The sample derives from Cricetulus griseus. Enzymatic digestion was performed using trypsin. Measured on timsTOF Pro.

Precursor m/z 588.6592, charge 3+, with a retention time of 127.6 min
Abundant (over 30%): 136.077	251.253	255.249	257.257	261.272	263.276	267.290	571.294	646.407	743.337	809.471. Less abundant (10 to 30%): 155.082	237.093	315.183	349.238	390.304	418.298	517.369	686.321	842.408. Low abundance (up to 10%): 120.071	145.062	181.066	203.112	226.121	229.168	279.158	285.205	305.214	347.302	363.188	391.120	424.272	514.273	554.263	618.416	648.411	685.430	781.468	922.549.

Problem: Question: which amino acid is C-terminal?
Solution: It is arginine (R).

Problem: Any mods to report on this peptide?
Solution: Yes. Reportable: a TMTpro tag on the N-terminus.

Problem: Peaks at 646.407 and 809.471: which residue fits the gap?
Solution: The interval measures 163.064 and matches tyrosine (Y), residue mass 163.063.

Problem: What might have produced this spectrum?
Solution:
1. [TMTpro]-IVEYLVGDGPQNR, 99%

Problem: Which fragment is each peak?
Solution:
imm. Y 136.077
int(GP) 155.082
cleaved tag 305.214
a1 390.304
b1 418.298
y4 514.273
b2 517.369
y5-NH3 554.263
y5 571.294
a3 618.416
b3 646.407
y6 686.321
y7 743.337
b4 809.471
y8 842.408
b5 922.549

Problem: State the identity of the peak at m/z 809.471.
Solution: The ion b4 gives the peak at m/z 809.471; it corresponds to the first 4 residues (IVEY), charge 1+.

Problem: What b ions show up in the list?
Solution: b1, b2, b3, b4 and b5.

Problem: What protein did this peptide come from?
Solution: Endoplasmic reticulum junction formation protein lunapark (Lnpk, A0A9J7JKN5), residues 254 to 266 (not unique: other genes encoding it, 1).